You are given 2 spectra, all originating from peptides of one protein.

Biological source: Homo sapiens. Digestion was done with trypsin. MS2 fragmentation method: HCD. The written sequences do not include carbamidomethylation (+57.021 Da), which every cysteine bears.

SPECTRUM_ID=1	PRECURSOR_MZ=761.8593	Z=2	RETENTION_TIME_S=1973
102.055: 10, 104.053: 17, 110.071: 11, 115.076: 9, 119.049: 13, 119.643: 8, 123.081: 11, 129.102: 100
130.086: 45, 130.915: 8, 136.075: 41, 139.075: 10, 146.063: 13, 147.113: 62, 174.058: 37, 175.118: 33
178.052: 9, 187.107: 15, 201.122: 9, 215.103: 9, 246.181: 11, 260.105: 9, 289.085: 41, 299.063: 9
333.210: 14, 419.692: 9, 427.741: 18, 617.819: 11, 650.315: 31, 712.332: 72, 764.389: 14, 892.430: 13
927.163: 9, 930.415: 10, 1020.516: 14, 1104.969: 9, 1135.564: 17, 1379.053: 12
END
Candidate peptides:
- [Acetyl]-MDVDKELGMESVK [0.99]
Ions assigned: 102.06 immonium E, 104.05 immonium M, 129.10 y1-H2O, 130.09 y1-NH3, 146.06 a1, 147.11 y1, 174.06 b1, 187.11 SV internal, 215.10 DV internal, 246.18 y2, 289.09 b2, 333.21 y3, 617.82 y11++, 650.32 y6, 892.43 y8, 930.42 b8, 1135.56 y10

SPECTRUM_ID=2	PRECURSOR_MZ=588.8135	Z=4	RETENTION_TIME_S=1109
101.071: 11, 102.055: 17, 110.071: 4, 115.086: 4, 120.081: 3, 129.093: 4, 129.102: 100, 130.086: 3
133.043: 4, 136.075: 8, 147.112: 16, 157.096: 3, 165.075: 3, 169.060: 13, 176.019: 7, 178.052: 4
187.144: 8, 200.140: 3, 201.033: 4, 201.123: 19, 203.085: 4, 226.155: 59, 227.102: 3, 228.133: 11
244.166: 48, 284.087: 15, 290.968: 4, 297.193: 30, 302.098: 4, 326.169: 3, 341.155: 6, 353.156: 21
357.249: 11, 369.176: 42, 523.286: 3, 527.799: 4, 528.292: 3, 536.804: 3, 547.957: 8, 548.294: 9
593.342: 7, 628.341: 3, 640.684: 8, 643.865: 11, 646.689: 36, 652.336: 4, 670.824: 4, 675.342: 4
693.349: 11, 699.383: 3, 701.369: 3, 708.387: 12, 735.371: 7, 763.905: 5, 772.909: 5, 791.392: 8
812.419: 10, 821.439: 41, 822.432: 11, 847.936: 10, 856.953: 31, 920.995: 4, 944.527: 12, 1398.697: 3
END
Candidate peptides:
- EGDIPKAPEETIQSKKEDLPK [0.99]
Ions assigned: 101.07 immonium Q, 102.06 a1, 129.10 y1-H2O, 130.09 y1-NH3, 147.11 y1, 169.06 b2-H2O, 200.14 KA internal, 226.16 y2-H2O, 227.10 PE internal, 228.13 y4-NH3++, 244.17 y2, 284.09 b3-H2O, 297.19 PKA internal, 302.10 b3, 326.17 DIP internal, 357.25 y3, 523.29 PKAPE internal, 527.80 y9-H2O++, 528.29 y9-NH3++, 536.80 y9++, 547.96 y14+++, 548.29 y14+++ isotope, 593.34 y10++, 643.87 y11++, 646.69 y17+++, 693.35 b7-H2O, 699.38 y12-H2O++, 708.39 y12++, 763.91 y13-H2O++, 772.91 y13++, 791.39 b8-NH3, 812.42 b15++, 821.44 y14++, 847.94 y15-H2O++, 856.95 y15++, 921.00 y16++, 944.53 y8

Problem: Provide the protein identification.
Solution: Thioredoxin domain-containing protein 2 (TXNDC2, Q86VQ3).

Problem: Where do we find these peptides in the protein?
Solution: MDVDKELGMESVK (1-13), EGDIPKAPEETIQSKKEDLPK (116-136).

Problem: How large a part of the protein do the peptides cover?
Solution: 6% of the sequence (34 out of 553 residues).